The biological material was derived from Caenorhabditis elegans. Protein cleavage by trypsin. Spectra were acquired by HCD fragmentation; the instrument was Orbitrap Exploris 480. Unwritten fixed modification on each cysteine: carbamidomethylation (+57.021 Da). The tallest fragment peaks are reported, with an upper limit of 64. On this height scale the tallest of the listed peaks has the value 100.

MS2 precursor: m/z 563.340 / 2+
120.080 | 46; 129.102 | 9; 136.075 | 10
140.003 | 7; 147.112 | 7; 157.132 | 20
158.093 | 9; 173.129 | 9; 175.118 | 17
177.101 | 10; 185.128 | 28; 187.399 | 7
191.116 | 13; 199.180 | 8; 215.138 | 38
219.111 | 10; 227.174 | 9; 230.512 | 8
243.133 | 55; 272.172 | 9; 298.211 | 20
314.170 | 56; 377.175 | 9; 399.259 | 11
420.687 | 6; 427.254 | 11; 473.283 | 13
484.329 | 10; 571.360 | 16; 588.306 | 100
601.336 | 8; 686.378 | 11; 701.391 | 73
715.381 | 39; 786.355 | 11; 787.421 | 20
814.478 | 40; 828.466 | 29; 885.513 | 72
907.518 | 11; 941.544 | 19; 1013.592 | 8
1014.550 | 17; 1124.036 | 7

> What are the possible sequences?
LALLNQALNR
Confidence: 99%

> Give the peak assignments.
* 157.132 = a2
* 158.093 = y1-NH3
* 175.118 = y1
* 185.128 = b2
* 298.211 = b3
* 473.283 = y4
* 601.336 = y5
* 715.381 = y6
* 828.466 = y7
* 941.544 = y8